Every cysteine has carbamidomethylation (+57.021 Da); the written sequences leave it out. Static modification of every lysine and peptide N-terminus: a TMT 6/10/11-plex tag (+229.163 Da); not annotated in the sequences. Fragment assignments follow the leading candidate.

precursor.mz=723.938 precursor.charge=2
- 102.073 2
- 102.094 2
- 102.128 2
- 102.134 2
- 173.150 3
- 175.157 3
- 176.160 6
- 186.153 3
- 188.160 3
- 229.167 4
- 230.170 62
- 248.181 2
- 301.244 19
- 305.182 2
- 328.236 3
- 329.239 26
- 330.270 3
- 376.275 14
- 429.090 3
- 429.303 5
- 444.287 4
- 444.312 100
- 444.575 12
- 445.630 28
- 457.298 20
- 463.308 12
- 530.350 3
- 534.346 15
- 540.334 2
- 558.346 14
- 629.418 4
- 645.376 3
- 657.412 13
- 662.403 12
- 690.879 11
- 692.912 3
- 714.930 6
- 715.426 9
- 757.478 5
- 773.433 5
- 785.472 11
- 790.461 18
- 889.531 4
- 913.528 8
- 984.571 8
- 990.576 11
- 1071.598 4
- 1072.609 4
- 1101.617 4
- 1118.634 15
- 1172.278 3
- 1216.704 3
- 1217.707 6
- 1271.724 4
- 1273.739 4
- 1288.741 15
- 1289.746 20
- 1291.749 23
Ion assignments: 376.275 y1, 463.308 y2, 534.346 y3, 662.403 y4, 790.461 y5, 889.531 y6, 990.576 y7, 1118.634 y8, 329.239 b1, 457.298 b2, 558.346 b3, 657.412 b4, 785.472 b5, 913.528 b6, 984.571 b7, 1071.598 b8, 645.376 y4-NH3, 773.433 y5-NH3, 1101.617 y8-NH3, 540.334 b3-H2O, 301.244 a1, 429.303 a2, 530.350 a3, 629.418 a4, 757.478 a5, 714.930 precursor-H2O++, 715.426 precursor-NH3++, 230.170 intact tag, 1072.609 b8 M+1
Assignment: VQTVQQASK (near certain, 99%)
Elemental formula: C57[13C]8H113N15[15N]2O19
Theoretical neutral mass: 1445.8608 Da
Explained intensity: 55%
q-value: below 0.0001
Observed mass: 1445.861 Da
Residues the ladder does not order: none

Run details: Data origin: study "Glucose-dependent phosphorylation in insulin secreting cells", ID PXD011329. The sample was obtained from Rattus norvegicus. Conditions of this sample: strain: INS-1E; material: cell lysate; medium: Krebs-Ringer bicarbonate HEPES buffer; multiplexed conditions: high glucose 16.7 mM and low glucose 2.5 mM at 5, 30 and 60 min. Digestion protease: trypsin. Instrument for these spectra: LTQ Orbitrap Elite.